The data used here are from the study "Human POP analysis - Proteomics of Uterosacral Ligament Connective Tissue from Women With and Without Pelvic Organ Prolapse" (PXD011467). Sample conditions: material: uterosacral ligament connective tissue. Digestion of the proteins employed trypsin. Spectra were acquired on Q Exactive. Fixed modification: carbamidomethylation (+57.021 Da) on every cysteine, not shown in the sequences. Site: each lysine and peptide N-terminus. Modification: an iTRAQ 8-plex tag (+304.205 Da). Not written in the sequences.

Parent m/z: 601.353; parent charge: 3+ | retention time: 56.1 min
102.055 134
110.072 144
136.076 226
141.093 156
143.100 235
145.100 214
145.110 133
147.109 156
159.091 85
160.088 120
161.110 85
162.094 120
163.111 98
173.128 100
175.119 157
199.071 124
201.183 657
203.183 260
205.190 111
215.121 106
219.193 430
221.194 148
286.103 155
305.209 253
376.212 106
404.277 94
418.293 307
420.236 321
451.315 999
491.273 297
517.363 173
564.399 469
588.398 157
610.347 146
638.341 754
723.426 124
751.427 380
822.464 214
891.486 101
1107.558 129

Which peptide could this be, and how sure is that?
* DAFLASESLIK (99%)

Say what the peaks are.
102.055 → immonium E
305.209 → intact tag
420.236 → b1
451.315 → y1
491.273 → b2
564.399 → y2
610.347 → a3
638.341 → b3
723.426 → a4
751.427 → b4
822.464 → b5
891.486 → b6-H2O
1107.558 → b8-H2O

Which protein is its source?
Large ribosomal subunit protein uL1 (RPL10A, P62906), residues 108 to 118.

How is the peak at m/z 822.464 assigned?
What appears at m/z 822.464 is b5, namely the first 5 residues (DAFLA), charge 1+.

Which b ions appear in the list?
b1, b2, b3, b4 and b5.